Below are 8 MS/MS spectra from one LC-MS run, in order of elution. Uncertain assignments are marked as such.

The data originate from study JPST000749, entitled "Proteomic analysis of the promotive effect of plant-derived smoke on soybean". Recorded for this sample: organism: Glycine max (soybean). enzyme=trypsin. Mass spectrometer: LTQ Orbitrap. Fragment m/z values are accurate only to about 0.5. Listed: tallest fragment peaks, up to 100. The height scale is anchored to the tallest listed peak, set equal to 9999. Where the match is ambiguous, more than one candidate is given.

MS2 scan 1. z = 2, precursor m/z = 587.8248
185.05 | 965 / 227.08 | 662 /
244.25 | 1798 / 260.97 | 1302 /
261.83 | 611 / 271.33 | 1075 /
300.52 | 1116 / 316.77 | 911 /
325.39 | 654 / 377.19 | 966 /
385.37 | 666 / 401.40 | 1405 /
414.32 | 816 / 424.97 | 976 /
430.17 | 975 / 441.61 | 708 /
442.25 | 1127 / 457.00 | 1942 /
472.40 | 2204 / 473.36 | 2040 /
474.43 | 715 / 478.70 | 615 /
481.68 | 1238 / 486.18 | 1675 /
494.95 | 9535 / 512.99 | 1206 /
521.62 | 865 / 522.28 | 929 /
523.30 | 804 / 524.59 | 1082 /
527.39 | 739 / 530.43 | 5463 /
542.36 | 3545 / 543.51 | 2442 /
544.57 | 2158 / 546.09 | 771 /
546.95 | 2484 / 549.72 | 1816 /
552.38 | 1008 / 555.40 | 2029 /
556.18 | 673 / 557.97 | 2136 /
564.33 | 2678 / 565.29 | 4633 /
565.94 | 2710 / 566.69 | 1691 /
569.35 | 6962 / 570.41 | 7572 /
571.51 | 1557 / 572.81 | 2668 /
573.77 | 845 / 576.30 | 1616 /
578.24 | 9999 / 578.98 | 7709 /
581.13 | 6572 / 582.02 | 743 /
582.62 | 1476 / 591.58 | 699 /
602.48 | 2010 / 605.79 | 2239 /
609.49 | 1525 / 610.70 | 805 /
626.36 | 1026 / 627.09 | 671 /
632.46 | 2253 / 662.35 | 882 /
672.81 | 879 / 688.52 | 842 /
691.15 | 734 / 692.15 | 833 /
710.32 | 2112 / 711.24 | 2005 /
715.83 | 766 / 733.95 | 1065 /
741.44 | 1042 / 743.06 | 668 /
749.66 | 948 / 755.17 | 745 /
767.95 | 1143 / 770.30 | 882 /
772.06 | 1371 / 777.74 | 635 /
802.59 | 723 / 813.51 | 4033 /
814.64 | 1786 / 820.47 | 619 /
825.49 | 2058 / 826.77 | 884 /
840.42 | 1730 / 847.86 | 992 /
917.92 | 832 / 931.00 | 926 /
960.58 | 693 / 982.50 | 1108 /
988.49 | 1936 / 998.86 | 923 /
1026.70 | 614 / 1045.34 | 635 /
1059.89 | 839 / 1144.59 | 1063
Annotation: 401.40 y3+ +IIR, 472.40 y4+ +A, 609.49 y5+ +H, 710.32 y6+ +T, 825.49 y7+ +D, 988.49 y8+ +Y, 494.95 y8++, 530.43 y9++ +A, 185.05 b2+ +LA, 564.33 b5+ +YDT, 578.24 p-H2O++
Rank 1: LAYDTHAIIR as its M+2 isotope 0.90

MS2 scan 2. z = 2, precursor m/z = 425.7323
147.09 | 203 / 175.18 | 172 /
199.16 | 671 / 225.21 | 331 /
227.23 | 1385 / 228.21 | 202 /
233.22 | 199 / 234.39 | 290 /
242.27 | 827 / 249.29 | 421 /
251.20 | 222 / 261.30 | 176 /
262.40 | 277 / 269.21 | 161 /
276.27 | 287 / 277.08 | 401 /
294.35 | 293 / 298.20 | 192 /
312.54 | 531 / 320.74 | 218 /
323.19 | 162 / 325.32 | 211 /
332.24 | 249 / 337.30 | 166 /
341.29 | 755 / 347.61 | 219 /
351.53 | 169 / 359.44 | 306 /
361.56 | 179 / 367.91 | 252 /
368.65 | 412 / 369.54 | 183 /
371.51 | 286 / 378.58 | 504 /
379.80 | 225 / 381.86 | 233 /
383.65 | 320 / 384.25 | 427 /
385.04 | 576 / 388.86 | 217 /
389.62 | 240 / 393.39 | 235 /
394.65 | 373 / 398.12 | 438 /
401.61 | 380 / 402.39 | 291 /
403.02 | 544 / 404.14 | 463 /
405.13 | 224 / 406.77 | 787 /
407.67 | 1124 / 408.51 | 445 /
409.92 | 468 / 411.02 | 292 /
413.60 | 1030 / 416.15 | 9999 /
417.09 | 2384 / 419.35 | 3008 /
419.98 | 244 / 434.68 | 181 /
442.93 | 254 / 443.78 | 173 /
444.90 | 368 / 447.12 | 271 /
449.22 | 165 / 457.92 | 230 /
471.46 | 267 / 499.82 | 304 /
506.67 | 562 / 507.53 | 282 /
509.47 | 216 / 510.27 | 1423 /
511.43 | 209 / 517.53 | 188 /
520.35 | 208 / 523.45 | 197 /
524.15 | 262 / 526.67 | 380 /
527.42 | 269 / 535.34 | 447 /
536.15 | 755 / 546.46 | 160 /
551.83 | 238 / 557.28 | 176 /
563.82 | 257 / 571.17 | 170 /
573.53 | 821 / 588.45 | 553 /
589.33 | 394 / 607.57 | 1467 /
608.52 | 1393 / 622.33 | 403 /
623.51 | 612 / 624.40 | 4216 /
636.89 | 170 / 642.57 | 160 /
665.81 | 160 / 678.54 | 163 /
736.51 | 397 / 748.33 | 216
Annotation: 510.27 y4+, 624.40 y5+ +N, 341.29 b3+ +ILN, 227.23 b2+ or y2+, 511.43 y4+ iso1
Rank 1: ILNPWAH 0.95

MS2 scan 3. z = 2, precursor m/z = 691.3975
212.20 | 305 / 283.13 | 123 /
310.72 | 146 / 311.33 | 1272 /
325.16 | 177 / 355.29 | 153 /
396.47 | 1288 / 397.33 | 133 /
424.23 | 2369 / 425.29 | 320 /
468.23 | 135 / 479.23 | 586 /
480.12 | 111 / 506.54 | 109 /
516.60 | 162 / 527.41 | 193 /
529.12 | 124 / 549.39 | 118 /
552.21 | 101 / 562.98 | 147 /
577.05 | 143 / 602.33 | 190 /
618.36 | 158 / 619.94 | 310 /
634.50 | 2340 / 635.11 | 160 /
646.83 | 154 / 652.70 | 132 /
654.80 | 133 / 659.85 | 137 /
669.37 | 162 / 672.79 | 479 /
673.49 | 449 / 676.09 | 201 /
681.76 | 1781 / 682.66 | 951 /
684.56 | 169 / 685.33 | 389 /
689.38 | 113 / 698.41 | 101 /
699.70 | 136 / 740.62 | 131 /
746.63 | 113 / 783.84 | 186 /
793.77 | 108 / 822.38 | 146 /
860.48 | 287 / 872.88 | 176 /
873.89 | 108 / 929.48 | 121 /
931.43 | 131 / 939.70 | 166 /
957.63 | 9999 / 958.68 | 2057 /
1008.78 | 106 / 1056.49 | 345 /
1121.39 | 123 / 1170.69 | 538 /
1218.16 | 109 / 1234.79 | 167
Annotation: 860.48 y10+, 957.63 y11+ +P, 479.23 y11++, 1056.49 y12+ +V, 1170.69 y13+ +N, 634.50 y14++ +P, 424.23 b4+, 681.76 p-H2O++, 425.29 b4+ iso1, 958.68 y11+ iso1
Rank 1: IPNVPGGGASSALLK as its M+1 isotope 0.99

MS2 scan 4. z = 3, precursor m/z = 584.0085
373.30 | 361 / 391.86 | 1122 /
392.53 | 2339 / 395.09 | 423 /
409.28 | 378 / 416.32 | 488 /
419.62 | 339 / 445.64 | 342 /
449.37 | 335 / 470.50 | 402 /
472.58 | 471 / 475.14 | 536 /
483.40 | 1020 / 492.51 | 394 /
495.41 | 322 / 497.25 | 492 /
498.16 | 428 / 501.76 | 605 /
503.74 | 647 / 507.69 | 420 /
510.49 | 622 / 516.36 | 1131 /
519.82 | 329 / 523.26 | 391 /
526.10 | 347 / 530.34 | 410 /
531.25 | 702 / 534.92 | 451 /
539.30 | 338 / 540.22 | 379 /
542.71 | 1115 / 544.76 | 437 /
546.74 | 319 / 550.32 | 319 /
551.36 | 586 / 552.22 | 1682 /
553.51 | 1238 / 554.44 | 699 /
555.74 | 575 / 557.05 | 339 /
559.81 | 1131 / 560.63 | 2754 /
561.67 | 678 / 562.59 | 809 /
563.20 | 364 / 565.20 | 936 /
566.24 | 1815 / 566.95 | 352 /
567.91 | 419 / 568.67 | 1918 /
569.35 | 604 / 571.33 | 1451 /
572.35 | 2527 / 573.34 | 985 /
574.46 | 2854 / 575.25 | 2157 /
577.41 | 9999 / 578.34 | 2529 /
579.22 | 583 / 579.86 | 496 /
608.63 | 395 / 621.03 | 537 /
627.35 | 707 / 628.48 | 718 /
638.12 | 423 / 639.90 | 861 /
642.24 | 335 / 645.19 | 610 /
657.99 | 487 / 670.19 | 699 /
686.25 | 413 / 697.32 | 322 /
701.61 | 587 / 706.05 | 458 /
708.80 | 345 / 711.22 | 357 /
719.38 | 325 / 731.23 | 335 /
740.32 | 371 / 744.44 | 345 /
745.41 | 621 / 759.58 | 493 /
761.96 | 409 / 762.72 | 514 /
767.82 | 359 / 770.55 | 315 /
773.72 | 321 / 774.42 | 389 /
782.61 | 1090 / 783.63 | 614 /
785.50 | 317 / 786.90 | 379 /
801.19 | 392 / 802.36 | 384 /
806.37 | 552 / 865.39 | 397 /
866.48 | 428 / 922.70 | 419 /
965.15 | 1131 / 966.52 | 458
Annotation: 571.33 y5+, 577.41 y11++, 639.90 b13++
Rank 1: IILGLSPGELSVVNPNK 0.65

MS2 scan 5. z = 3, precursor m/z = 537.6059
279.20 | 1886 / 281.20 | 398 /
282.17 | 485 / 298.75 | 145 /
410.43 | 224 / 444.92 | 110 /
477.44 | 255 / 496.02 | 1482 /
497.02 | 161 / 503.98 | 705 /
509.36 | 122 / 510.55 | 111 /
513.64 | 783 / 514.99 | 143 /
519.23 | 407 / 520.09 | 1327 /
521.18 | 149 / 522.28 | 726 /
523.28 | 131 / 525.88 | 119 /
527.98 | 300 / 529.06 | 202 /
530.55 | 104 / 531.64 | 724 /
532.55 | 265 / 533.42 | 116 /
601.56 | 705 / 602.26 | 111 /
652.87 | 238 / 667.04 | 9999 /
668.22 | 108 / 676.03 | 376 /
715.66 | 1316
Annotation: 279.20 y2+ +PY, 676.03 y11++, 601.56 b10++, 667.04 b11++ +M, 715.66 b12++ +P, 496.02 b8++ or y8-H2O++
Rank 1: LFLLDHHDPIMPY 0.99

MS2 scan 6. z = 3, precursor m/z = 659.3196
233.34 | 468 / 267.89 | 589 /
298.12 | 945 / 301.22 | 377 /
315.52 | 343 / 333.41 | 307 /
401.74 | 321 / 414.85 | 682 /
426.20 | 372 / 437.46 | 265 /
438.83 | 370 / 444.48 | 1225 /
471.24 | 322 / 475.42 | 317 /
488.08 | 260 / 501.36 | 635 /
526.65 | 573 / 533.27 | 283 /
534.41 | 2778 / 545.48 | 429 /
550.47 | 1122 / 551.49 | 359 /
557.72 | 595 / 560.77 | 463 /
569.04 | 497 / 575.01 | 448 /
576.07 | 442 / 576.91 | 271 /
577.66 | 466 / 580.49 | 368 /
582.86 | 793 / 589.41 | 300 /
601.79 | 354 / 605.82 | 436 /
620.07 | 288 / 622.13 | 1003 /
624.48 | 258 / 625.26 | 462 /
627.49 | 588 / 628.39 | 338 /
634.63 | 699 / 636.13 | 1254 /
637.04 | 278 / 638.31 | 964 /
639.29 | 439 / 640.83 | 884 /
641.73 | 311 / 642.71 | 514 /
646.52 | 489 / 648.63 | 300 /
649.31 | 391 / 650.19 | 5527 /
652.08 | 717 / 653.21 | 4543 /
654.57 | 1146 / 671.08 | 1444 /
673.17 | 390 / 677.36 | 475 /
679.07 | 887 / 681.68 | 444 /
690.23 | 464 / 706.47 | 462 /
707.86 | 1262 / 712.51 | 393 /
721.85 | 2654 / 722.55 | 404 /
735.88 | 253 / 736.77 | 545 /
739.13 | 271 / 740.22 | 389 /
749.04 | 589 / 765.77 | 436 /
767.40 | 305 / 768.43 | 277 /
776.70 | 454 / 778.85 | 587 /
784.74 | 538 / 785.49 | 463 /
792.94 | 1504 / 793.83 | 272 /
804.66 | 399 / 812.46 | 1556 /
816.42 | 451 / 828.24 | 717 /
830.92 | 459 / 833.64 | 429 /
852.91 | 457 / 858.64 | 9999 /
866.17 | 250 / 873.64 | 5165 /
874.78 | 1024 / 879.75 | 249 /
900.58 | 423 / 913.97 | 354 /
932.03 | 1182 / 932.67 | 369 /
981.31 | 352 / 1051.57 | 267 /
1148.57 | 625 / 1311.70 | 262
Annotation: 534.41 y4+, 679.07 y10++, 792.94 y12++ +LD, 858.64 y13++ +M, 932.03 y14++ +F, 1148.57 b9+, 721.85 b11++ +FM(ox), 653.21 p-H2O+++
Rank 1: LFMLDYHDIFM(ox)PYVR 0.75 or LFM(ox)LDYHDIFMPYVR 0.25
These differ only in where the modification sits.

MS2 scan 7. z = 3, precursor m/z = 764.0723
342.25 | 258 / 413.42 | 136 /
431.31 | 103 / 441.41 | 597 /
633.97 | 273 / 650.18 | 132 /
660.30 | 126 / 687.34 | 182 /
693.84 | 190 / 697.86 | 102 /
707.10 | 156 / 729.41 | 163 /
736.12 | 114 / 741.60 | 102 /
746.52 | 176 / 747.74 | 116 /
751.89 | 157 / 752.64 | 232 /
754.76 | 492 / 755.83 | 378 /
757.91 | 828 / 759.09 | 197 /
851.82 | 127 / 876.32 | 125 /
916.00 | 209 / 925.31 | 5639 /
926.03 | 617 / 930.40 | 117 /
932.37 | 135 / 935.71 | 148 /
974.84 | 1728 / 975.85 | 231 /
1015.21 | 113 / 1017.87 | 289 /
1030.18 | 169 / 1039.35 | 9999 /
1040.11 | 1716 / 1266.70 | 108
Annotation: 925.31 y17++, 974.84 y18++ +V, 1039.35 y19++ +E, 342.25 b3+ +LVE, 441.41 b4+ +V, 916.00 y17-H2O++, 757.91 p-H2O+++
Rank 1: LVEVPYMASLAHTMTTLVANK as its M+1 isotope 0.99

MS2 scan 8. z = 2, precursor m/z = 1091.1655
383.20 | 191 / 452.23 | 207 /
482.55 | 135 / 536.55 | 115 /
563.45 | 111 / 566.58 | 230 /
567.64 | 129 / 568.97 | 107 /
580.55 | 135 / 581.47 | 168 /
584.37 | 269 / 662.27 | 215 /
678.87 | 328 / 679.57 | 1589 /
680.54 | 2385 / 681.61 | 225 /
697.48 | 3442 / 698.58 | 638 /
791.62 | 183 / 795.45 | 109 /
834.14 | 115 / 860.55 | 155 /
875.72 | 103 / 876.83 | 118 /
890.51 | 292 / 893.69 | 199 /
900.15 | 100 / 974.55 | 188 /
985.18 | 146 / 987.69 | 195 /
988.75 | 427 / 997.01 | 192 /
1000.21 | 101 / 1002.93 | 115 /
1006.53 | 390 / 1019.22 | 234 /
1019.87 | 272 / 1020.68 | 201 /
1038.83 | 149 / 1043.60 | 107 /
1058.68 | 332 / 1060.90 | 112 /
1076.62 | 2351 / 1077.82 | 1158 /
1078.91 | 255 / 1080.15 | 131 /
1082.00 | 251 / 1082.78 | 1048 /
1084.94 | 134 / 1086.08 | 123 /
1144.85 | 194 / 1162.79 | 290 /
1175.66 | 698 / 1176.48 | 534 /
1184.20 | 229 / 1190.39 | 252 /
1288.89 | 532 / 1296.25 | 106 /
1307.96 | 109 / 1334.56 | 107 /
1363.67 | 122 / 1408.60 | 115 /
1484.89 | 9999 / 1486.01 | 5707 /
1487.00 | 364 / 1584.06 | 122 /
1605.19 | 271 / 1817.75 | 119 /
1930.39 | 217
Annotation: 1019.87 y9+, 1076.62 y10+ +G, 1175.66 y11+ +V, 1288.89 y12+ +L, 1484.89 y14+ +PV, 697.48 b7+, 1006.53 b10+ +PVL, 1162.79 b12+ +VG, 1058.68 y10-H2O+, 679.57 b7-H2O+, 680.54 b7-NH3+, 988.75 b10-H2O+, 1930.39 b19-H2O+, 681.61 b7-NH3+ iso1, 698.58 b7+ iso1, 1020.68 y9+ iso1, 1077.82 y10+ iso1, 1176.48 y11+ iso1, 1486.01 y14+ iso1
Rank 1: VLGINTVPVLVGPVSYLLLSK 0.90